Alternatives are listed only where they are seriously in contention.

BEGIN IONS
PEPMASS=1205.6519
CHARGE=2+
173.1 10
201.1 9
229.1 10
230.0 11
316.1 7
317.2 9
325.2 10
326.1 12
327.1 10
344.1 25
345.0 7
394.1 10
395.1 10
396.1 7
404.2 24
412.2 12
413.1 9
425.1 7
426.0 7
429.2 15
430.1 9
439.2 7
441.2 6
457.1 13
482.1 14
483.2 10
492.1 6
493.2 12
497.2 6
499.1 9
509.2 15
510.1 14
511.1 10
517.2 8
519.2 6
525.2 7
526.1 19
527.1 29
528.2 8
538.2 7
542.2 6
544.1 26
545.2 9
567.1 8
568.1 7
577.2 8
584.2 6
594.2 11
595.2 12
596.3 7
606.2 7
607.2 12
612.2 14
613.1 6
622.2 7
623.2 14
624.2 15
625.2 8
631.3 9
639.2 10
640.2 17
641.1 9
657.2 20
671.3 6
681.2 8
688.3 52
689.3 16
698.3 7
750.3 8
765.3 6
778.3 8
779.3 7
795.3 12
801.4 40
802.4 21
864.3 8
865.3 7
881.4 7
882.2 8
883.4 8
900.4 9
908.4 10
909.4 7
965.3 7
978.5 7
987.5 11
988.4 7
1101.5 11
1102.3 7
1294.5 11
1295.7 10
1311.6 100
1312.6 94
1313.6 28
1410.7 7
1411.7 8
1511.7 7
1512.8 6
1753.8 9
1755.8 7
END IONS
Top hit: SIDNNIGGQTVPLNSVLGNISGIK (0.99)
Calculated monoisotopic mass: 2409.2864 Da | Precursor error: +1.2 ppm | Backbone bonds with an ion: 17 of 23 | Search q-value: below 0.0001 | From protein: Cna B-type (Tery_3498, Q10YT6) | Measured neutral mass: 2409.289 Da
What each peak is:
317.2  y3
404.2  y4
517.2  y5
631.3  y6
688.3  y7
801.4  y8
900.4  y9
987.5  y10
1101.5  y11
1311.6  y13
1410.7  y14
1511.7  y15
201.1  b2
316.1  b3
430.1  b4
544.1  b5
657.2  b6
671.3  y7-NH3
883.4  y9-NH3
412.2  b4-H2O
526.1  b5-H2O
527.1  b5-NH3
639.2  b6-H2O
640.2  b6-NH3
881.4  b9-H2O
882.2  b9-NH3
173.1  a2
528.2  b5-NH3 13C
545.2  b5 13C
641.1  b6-NH3 13C
689.3  y7 13C
802.4  y8 13C
988.4  y10 13C
1102.3  y11 13C
1312.6  y13 13C
1512.8  y15 13C

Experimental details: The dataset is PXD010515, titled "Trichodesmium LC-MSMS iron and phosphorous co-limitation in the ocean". Source species: Trichodesmium erythraeum IMS101. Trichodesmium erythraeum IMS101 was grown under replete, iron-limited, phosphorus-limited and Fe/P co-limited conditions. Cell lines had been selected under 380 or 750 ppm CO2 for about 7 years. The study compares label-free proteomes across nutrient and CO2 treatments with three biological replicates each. Sample details: strain: IMS101. Protease used: trypsin. For these measurements the instrument was Orbitrap Fusion. Fragment tolerance: 0.5 m/z.